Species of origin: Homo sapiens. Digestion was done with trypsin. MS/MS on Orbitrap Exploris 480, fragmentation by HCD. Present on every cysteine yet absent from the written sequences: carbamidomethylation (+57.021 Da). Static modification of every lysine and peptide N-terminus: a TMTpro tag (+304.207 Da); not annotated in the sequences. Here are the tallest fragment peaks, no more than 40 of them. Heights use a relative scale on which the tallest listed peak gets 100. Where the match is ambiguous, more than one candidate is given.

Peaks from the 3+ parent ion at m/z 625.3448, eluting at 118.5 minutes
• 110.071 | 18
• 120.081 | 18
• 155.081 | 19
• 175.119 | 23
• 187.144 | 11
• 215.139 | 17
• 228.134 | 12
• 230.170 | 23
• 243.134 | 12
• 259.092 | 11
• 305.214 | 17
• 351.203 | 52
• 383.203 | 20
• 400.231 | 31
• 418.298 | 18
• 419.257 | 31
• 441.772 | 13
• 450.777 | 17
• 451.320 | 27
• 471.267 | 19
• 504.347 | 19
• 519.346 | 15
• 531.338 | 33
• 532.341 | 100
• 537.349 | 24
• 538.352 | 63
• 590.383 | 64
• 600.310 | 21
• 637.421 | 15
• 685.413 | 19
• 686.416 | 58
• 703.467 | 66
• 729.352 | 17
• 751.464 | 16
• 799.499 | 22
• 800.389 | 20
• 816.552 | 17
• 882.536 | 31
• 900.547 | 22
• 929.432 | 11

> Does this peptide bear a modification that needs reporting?
No, none to report.

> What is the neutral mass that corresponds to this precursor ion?
(m/z − 1.00728) × 3 = 1873.013 Da.

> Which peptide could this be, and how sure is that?
LTAIIEEAEEAPGAR, 0.99

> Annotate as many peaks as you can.
y1: 175.12
whole tag: 305.21
y4-NH3: 383.20
y4: 400.23
b1: 418.30
y5: 471.27
b2: 519.35
b3: 590.38
y6: 600.31
b4: 703.47
y7: 729.35
y8: 800.39
b5: 816.55
y9: 929.43

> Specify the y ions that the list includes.
y1, y4, y5, y6, y7, y8 and y9.

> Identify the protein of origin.
Epiplakin (EPPK1, P58107), residues 2571 to 2585.

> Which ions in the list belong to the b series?
b1, b2, b3, b4 and b5.